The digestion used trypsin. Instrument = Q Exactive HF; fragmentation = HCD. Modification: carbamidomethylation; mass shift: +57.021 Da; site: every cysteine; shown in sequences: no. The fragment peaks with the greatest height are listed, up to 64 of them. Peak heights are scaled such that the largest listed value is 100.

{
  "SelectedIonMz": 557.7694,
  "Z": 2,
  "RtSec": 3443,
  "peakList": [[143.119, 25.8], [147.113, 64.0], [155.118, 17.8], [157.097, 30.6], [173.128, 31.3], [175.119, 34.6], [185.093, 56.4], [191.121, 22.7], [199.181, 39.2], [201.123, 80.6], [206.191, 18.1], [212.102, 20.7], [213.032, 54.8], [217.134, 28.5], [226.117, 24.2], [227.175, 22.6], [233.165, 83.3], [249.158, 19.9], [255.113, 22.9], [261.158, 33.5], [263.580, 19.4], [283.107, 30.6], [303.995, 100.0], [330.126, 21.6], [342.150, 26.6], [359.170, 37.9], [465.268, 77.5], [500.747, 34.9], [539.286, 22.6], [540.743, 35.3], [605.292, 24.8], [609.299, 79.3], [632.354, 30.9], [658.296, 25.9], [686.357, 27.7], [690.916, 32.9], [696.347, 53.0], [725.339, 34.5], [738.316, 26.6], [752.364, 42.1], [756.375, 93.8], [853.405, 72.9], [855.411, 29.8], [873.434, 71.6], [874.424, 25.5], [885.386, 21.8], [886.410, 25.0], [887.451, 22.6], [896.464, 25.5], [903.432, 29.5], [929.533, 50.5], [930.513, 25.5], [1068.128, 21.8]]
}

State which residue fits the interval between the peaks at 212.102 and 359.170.
The gap is 147.068, which matches phenylalanine (F), residue mass 147.068.

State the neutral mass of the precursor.
The expression (m/z − 1.00728) × 2 evaluates to 1113.524 Da.

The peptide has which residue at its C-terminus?
That is lysine (K).

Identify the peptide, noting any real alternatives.
NPFFGYAGNK
Estimated probability: 99%

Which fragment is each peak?
y_1 147.113
b_2 212.102
y_2 261.158
b_3-NH3 342.150
b_3 359.170
y_9^2 500.747
y_6 609.299
y_7 756.375
y_8-NH3 886.410
y_8 903.432

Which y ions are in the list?
y1, y2, y6, y7, y8 and y9.

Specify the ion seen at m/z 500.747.
m/z 500.747: y_9^2, the last 9 residues (PFFGYAGNK), charge 2+.

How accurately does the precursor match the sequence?
Theoretical m/z = 557.7694, thus error = -0.1 ppm.

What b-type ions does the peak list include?
b2 and b3.